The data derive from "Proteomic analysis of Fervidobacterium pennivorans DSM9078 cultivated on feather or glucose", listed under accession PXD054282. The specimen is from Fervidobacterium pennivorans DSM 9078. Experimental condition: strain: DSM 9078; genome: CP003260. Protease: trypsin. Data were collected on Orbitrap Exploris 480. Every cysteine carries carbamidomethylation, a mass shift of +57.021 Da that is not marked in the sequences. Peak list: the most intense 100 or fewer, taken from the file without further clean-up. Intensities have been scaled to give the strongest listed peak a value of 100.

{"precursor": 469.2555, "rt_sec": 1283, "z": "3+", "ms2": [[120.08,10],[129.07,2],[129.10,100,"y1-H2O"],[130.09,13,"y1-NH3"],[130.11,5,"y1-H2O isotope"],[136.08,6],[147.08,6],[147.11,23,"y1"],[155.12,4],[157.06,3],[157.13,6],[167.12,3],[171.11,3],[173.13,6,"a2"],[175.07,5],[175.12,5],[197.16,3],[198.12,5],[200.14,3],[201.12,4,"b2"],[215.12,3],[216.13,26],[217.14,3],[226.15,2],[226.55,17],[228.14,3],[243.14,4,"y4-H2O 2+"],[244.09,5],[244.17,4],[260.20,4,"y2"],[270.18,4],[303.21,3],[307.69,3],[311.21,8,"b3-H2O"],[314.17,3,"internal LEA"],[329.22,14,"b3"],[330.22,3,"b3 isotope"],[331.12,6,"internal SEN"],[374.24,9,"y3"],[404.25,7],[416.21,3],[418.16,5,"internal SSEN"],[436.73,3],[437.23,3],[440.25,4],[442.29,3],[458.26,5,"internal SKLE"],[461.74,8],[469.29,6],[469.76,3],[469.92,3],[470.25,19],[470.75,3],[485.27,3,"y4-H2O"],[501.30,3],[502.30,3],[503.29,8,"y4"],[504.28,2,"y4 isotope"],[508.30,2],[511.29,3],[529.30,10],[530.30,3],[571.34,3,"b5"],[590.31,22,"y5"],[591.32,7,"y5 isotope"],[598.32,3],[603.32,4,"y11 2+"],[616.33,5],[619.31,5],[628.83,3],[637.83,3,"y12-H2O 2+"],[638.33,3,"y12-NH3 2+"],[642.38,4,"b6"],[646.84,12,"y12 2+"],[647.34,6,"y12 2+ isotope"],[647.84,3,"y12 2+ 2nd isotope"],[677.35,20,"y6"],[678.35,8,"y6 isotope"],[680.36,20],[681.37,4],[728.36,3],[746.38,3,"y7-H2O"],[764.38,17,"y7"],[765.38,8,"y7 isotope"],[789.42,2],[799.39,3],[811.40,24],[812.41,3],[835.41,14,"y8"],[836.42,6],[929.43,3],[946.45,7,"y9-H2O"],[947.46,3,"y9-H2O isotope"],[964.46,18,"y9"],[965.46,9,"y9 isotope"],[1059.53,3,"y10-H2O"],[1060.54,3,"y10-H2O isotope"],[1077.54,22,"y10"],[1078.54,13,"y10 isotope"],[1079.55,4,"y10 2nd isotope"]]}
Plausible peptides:
1. ISKLEASSSENIK (very high, 99%)
PTMs: none
Molecular formula: C59H104N16O23
Calculated monoisotopic mass: 1404.7460 Da
Matched intensity: 59%
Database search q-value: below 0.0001
Source protein: S-layer protein (Ferpe_0779, H9UBK3)
Position in protein: 249-261
Taxon: Fervidobacterium pennivorans
Measured neutral mass: 1404.745 Da
Order not fixed by the main ion series: none